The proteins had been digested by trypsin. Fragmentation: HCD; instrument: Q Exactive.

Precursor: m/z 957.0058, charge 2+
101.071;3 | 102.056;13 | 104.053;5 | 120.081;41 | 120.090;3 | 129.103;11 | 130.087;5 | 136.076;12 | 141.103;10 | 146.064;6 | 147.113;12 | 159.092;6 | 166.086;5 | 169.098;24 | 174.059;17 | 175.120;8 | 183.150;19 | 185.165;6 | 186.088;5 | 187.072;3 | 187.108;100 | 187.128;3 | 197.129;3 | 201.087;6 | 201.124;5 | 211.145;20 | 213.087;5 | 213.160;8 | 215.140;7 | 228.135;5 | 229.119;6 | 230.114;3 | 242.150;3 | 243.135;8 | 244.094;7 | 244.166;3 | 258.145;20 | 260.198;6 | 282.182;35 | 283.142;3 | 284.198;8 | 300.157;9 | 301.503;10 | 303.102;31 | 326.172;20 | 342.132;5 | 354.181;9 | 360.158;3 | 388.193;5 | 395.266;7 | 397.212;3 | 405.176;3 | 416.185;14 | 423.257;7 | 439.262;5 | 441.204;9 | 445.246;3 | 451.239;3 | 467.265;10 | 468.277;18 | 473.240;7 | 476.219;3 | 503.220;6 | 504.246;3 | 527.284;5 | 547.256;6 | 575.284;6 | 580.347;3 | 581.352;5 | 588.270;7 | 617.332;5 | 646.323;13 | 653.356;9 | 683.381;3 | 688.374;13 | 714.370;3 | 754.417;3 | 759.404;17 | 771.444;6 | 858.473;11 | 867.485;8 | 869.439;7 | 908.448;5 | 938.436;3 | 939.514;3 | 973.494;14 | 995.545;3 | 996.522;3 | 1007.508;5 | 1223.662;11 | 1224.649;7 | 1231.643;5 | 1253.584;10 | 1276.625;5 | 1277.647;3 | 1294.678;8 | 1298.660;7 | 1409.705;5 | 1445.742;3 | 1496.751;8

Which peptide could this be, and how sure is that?
IVAFADAAVDPIDFPIAPA
Estimated probability: 99%

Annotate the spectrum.
187.11 is y2, 258.15 is y3, 468.28 is y5, 213.16 is b2, 284.20 is b3, 617.33 is b6, 688.37 is b7, 759.40 is b8, 858.47 is b9, 973.49 is b10, 1298.66 is b13, 1445.74 is b14, 169.10 is y2-H2O, 185.17 is a2, 242.15 is int. AAV, 282.18 is int. PIA, 326.17 is int. DPI, 360.16 is int. DFP, 405.18 is int. AFAD, 473.24 is int. PIDF, 683.38 is int. PIDFPI, 120.08 is imm F

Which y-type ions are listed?
y2, y3 and y5.